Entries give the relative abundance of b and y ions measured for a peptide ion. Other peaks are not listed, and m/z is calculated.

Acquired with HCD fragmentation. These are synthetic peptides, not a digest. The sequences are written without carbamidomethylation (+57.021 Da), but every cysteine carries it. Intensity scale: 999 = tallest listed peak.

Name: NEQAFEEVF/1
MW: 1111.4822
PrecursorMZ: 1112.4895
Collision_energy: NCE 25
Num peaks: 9
244.093 140 b2
372.151 509 b3
443.188 999 b4
590.257 370 b5
670.308 80 y5
719.299 380 b6
848.342 859 b7
869.404 70 y7
947.411 569 b8

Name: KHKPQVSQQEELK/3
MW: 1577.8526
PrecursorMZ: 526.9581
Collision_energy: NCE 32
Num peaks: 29
147.113 325 y1
260.197 425 y2
266.161 687 b2
310.187 62 b5++
359.722 275 b6++
387.703 25 y6++
389.239 100 y3
394.256 62 b3
403.238 112 b7++
431.219 37 y7++
467.267 100 b8++
518.282 125 y4
531.296 112 b9++
593.309 275 y10++
595.817 187 b10++
619.367 50 b5
646.341 262 y5
657.357 562 y11++
660.339 425 b11++
716.881 150 b12++
718.436 62 b6
725.886 999 y12++
774.399 187 y6
805.468 25 b7
861.431 600 y7
933.526 25 b8
960.500 175 y8
1088.558 25 y9
1185.611 700 y10

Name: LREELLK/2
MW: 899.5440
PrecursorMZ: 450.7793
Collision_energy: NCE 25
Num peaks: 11
147.113 549 y1
260.197 150 y2
270.192 10 b2
321.184 30 b5++
373.281 70 y3
399.235 30 b3
502.324 10 y4
528.278 240 b4
631.366 40 y5
641.362 619 b5
754.446 999 b6

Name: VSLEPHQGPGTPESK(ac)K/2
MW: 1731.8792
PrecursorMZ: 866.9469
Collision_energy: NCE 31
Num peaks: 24
147.113 50 y1
187.108 40 b2
300.192 40 b3
317.218 150 y2
404.250 180 y3
429.234 50 b4
604.307 200 y11++
630.346 539 y5
652.833 999 y12++
663.346 120 b6
708.841 30 b14++
773.897 50 y14++
791.405 230 b7
817.413 80 y15++
848.426 120 b8
885.468 240 y8
942.489 559 y9
1070.548 140 y10
1103.548 100 b11
1207.607 90 y11
1304.659 430 y12
1329.643 30 b13
1416.675 30 b14
1433.702 40 y13

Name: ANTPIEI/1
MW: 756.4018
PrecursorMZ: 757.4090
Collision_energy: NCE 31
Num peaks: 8
186.087 240 b2
261.145 230 y2
287.135 240 b3
374.229 90 y3
471.281 999 y4
497.272 90 b5
572.329 160 y5
626.314 70 b6

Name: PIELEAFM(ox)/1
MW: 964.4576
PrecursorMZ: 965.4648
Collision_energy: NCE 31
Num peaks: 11
166.053 210 y1
211.144 340 b2
313.122 360 y2
340.187 999 b3
384.159 120 y3
453.271 430 b4
513.201 40 y4
582.313 390 b5
626.285 40 y5
653.350 370 b6
800.419 60 b7

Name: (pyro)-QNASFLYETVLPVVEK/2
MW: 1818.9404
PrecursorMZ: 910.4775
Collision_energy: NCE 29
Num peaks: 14
147.113 130 y1
276.155 170 y2
297.119 260 b3
375.224 260 y3
384.151 360 b4
531.220 599 b5
571.345 999 y5
644.304 589 b6
684.429 519 y6
783.497 130 y7
884.545 440 y8
1013.588 589 y9
1176.651 889 y10
1289.735 370 y11

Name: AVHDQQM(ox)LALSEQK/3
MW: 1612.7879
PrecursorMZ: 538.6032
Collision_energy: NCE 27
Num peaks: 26
147.113 40 y1
171.113 10 b2
275.171 130 y2
276.132 20 b5++
302.669 40 y5++
308.172 40 b3
338.187 20 y6++
340.162 230 b6++
404.214 50 y3
413.679 839 b7++
423.199 40 b4
468.247 50 y8++
470.221 310 b8++
491.246 480 y4
505.740 140 b9++
532.276 60 y9++
551.257 100 b5
604.330 999 y5
675.367 949 y6
679.316 310 b6
722.348 30 y12++
788.451 430 y7
826.351 430 b7
935.487 60 y8
939.435 100 b8
1010.472 120 b9

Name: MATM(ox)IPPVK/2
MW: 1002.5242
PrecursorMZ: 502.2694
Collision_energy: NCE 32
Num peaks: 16
147.113 180 y1
203.085 180 b2
246.181 20 y2
304.133 50 b3
343.234 120 y3
350.707 20 y6++
401.231 120 y7++
436.749 10 y8++
440.287 999 y4
451.168 60 b4
553.371 210 y5
564.252 30 b5
661.305 20 b6
700.406 120 y6
801.454 240 y7
872.491 180 y8

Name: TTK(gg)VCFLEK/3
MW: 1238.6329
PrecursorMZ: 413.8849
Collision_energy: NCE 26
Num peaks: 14
147.113 559 y1
203.103 290 b2
223.124 90 b3++
276.155 400 y2
348.673 210 y5++
389.239 529 y3
398.207 80 y6++
445.241 140 b3
519.276 380 y7++
536.308 839 y4
544.309 170 b4
569.800 210 y8++
696.339 999 y5
795.407 659 y6

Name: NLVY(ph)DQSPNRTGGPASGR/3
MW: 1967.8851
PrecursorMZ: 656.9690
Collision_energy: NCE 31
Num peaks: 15
175.119 20 y1
228.134 220 b2
319.172 10 y3
327.203 130 b3
487.262 20 y5
535.279 210 y11++
544.284 20 y6
578.794 180 y12++
601.305 30 y7
642.824 290 y13++
700.337 200 y14++
702.353 20 y8
821.852 999 y15++
871.386 979 y16++
927.928 30 y17++